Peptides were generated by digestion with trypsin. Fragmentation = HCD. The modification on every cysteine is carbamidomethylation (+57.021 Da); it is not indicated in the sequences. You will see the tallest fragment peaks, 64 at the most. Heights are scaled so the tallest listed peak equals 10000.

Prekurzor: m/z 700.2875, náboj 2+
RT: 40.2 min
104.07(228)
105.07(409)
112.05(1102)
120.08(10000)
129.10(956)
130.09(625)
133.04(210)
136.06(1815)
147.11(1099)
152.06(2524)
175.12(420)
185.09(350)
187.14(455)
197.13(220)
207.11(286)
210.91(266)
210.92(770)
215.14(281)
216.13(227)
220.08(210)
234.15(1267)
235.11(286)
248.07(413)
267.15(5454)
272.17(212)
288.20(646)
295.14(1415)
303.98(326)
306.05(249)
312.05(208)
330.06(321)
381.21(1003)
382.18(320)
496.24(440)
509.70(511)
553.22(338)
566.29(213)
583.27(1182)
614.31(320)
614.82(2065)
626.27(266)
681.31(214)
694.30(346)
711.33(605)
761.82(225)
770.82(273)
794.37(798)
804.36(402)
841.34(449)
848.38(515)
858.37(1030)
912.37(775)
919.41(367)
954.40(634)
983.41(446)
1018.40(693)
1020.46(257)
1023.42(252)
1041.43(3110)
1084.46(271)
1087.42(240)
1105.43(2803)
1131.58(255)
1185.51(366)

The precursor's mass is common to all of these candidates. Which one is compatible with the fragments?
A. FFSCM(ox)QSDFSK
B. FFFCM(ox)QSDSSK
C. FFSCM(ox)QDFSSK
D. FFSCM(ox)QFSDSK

A: FFSCM(ox)QSDFSK. Matched ions (b and y): 13 for A, 5 for B, 11 for C and 11 for D.

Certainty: 0.99
Labelled peaks: 120.08 -> imm(F), 129.10 -> y1-H2O, 130.09 -> y1-NH3, 133.04 -> imm(C(cam)), 147.11 -> y1, 207.11 -> internal-FS-CO, 216.13 -> y2-H2O, 220.08 -> internal-SC-CO, 234.15 -> y2, 235.11 -> internal-FS, 248.07 -> internal-SC, 267.15 -> a2, 295.14 -> b2, 381.21 -> y3, 382.18 -> b3, 496.24 -> y4, 509.70 -> y8++, 553.22 -> y9++, 583.27 -> y5, 694.30 -> y6-NH3, 711.33 -> y6, 794.37 -> y7-CH4SO, 841.34 -> y7-NH3, 858.37 -> y7, 954.40 -> y8-CH4SO, 1018.40 -> y8, 1041.43 -> y9-CH4SO, 1087.42 -> y9-H2O, 1105.43 -> y9